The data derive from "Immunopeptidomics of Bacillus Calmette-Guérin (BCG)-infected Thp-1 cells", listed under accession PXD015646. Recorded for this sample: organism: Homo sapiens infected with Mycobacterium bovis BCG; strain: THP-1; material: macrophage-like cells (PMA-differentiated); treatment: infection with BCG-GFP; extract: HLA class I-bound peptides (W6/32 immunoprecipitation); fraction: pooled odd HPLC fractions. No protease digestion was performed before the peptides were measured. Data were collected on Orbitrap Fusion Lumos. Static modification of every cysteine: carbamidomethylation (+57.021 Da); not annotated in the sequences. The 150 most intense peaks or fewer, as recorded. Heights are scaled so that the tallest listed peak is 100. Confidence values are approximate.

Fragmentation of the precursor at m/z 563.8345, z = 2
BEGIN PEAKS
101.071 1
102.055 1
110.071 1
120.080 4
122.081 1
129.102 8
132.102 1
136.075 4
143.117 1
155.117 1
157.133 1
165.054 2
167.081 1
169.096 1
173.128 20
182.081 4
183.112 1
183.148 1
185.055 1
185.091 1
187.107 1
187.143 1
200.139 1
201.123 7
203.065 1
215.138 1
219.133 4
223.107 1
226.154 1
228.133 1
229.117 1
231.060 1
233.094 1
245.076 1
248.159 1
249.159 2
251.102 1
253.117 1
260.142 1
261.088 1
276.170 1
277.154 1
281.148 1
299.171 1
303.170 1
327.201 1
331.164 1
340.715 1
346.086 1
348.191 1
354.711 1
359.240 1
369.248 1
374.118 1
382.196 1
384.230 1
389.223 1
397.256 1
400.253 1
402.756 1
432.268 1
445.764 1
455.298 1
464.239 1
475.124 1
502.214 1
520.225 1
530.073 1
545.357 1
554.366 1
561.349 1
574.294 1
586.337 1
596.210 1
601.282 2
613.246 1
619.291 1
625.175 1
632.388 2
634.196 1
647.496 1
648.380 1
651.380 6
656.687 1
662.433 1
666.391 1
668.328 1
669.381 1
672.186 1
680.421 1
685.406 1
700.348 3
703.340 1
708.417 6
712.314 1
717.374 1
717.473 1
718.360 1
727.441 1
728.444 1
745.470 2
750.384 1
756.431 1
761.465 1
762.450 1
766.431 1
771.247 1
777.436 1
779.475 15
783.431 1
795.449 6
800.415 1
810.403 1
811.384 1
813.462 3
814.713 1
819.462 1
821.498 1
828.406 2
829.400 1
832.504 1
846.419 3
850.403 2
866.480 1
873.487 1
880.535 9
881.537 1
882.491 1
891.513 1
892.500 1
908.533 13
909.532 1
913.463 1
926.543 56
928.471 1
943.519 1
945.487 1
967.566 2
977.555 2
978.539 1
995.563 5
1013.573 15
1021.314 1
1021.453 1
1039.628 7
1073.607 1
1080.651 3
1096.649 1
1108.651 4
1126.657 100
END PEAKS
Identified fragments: 132.102 [y1], 219.133 [y2], 382.196 [y3], 651.380 [y5], 779.475 [y6], 926.543 [y7], 1039.628 [y8], 201.123 [b2], 348.191 [b3], 632.388 [b5], 745.470 [b6], 908.533 [b7], 995.563 [b8], 761.465 [y6-H2O], 762.450 [y6-NH3], 183.112 [b2-H2O], 891.513 [b7-NH3], 445.764 [b7-H2O++], 977.555 [b8-H2O], 978.539 [b8-NH3], 173.128 [a2], 717.473 [a6], 880.535 [a7], 967.566 [a8], 1126.657 [prec], 223.107 [int. YS-CO], 249.159 [int. LY-CO], 251.102 [int. YS], 276.170 [int. FK], 277.154 [int. LY], 432.268 [int. FKR], 545.357 [int. LFKR], 561.349 [int. KRLY], 120.080 [F immonium], 136.075 [Y immonium], 881.537 [a7 isotope], 909.532 [b7 isotope]
Rank 1: SLFKRLYSL
Estimated probability: 99%
Chemical formula: C54H87N13O13 | Precursor error: -0.2 ppm | Backbone bonds with an ion: 8 of 8 | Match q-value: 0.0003 | Source protein: DNA-dependent protein kinase catalytic subunit (PRKDC, P78527) | Position in protein: 1058-1066 | Measured neutral mass: 1125.654 Da | Stretches of unproven order: none